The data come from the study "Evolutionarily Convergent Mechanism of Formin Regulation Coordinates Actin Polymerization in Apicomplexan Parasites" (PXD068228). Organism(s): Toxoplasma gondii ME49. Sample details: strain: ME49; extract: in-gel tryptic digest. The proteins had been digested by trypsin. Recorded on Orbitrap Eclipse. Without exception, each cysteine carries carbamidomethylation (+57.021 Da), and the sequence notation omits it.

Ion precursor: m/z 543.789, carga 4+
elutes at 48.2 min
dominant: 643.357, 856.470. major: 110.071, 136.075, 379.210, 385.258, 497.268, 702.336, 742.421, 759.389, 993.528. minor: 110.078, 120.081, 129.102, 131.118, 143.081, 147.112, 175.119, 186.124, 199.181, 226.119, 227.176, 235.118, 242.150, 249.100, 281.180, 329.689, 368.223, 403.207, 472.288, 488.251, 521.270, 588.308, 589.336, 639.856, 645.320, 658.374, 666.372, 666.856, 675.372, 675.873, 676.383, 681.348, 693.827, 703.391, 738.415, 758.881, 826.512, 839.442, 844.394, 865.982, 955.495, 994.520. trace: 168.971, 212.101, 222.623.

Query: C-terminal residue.
R = arginine.

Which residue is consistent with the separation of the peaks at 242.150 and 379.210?
Peak-to-peak difference 137.060; matches histidine (H), residue mass 137.059.

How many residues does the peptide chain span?
Number of residues: 20.

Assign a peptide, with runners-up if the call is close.
LQHPLSM[Oxidation]ATALHNVGNSPLR
Reliability: near certain
Other candidates: n/a

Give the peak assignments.
imm. H at 110.071 | y1 at 175.119 | internal-HP at 235.118 | b2 at 242.150 | b6-H2O++ at 329.689 | y3-NH3 at 368.223 | b3 at 379.210 | y3 at 385.258 | b7-H2O++ at 403.207 | y4 at 472.288 | y9++ at 497.268 | y11++ at 589.336 | y12++ at 639.856 | y6 at 643.357 | b6-H2O at 658.374 | y13-H2O++ at 666.372 | y13-NH3++ at 666.856 | y13++ at 675.372 | y13++ M+1 at 675.873 | b6 at 676.383 | y7 at 742.421 | y8-NH3 at 839.442 | y8 at 856.470 | y9 at 993.528

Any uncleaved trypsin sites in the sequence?
The peptide contains none.